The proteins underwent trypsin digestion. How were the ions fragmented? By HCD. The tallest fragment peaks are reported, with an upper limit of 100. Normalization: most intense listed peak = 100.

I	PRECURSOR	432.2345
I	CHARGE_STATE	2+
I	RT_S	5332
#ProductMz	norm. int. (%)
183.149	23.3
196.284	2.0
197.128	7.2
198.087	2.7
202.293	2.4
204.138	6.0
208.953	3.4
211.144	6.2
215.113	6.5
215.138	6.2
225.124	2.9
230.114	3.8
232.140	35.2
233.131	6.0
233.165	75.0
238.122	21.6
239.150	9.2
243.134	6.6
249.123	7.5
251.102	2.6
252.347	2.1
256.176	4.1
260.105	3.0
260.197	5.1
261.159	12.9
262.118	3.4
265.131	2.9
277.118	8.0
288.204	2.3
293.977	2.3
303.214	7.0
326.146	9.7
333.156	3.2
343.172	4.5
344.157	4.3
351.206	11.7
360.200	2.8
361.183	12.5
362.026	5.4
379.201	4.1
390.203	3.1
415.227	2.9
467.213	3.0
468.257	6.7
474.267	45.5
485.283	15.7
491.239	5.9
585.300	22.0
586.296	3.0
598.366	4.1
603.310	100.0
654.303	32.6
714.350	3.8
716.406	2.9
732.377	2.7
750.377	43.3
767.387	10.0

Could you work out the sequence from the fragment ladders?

For the precursor at m/z 432.2345 in charge state 2+, the neutral mass is 862.454 Da.

The y ions, taken from the C-terminus, build up from water plus a proton (19.018):
y2 232.140: +213.122 = tentatively G + R, or N + V, order unknown
y3 361.183: +129.043 = E
y4 474.267: +113.084 = L/I
y5 603.310: +129.043 = E
y6 750.377: +147.067 = F
Last y -> MH+ (whole peptide): 113.08 = L/I

Series: b; read from: N-terminus; start: a proton (1.007):
b2 261.159: +260.152 = tentatively F + L/I, order unknown
b3 390.203: +129.044 = E

The steps fix LFELE[213.122 Da], where a mass stands for residues that they leave open. L stands for leucine or isoleucine, which have the same mass.

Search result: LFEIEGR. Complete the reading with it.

GR weighs 213.123, for the gap of 213.122.
Total: 862.455 Da calculated, 862.454 Da from the precursor.

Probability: 99%
Fragment assignments: 215.11 (y2-NH3), 215.14 (int(EI-CO)), 225.12 (int(EI-H2O)), 232.14 (y2), 233.17 (a2), 243.13 (int(EI)), 249.12 (int(FE-CO)), 261.16 (b2), 277.12 (int(FE)), 343.17 (y3-H2O), 344.16 (y3-NH3), 361.18 (y3), 390.20 (b3), 474.27 (y4), 585.30 (y5-H2O), 603.31 (y5), 750.38 (y6)